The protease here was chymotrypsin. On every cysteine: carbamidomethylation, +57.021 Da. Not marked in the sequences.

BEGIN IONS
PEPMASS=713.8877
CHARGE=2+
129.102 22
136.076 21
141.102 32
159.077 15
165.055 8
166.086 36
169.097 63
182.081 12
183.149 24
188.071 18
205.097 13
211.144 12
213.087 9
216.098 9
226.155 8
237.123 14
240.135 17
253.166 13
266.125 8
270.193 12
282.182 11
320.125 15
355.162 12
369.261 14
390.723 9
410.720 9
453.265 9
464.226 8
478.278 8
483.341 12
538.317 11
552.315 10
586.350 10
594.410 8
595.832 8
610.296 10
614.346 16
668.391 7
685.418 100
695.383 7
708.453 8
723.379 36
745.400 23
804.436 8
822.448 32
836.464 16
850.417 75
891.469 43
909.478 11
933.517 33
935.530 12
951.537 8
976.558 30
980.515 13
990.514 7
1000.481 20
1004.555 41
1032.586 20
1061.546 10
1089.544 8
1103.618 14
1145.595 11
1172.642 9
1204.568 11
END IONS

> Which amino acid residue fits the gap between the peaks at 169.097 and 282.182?
A difference of 113.085 is observed; it matches leucine or isoleucine (L/I), residue mass 113.084.

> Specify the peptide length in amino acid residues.
The peptide has 13 residues.

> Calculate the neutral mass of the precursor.
1425.761 Da; that is (m/z − 1.00728) times 2.

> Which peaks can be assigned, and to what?
166.086 y1 +F
237.123 y2 +A
1145.595 y10
169.097 b2 +AP
282.182 b3 +I
891.469 b8
1004.555 b9 +L
1103.618 b10 +V
552.315 b10²⁺
595.832 b11²⁺ +S
745.400 b7-H2O
1172.642 b11-H2O
141.102 a2
976.558 a9
478.278 internal-HQLV

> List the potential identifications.
* APISEKHQLVSAF - 0.99

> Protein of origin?
Vitellogenin-6 (vit-6, P18948), residues 274 to 286.

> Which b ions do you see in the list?
b2, b3, b8, b9, b10 and b11.

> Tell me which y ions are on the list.
y1, y2 and y10.

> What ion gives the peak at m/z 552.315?
m/z 552.315: b10²⁺, the first 10 residues (APISEKHQLV), charge 2+.